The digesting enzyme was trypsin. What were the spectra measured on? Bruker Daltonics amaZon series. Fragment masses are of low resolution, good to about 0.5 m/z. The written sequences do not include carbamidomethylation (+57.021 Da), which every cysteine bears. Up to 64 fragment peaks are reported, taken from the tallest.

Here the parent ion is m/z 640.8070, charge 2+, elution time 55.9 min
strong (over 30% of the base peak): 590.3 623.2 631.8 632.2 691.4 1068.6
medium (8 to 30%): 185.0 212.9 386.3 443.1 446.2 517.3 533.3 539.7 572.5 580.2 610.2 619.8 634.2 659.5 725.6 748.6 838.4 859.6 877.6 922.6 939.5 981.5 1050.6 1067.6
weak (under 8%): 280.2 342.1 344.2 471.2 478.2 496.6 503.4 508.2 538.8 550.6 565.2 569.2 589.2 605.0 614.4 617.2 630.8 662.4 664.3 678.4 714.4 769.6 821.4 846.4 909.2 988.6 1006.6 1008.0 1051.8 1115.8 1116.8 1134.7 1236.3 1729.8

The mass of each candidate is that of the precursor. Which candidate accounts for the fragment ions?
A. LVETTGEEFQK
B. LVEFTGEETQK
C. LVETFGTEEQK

LVETFGTEEQK, listed as C. Matches (b and y ions) = 9 for A, 9 for B and 14 for C.

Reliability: 99%
Identified fragments:
533.3 y4
634.2 y5
691.4 y6
838.4 y7
939.5 y8
1068.6 y9
212.9 b2
342.1 b3
443.1 b4
590.3 b5
748.6 b7
877.6 b8
1006.6 b9
1134.7 b10
386.3 y3-H2O
617.2 y5-NH3
821.4 y7-NH3
1050.6 y9-H2O
572.5 b5-H2O
859.6 b8-H2O
988.6 b9-H2O
185.0 a2
632.2 precursor-H2O^2
1051.8 y9-H2O isotope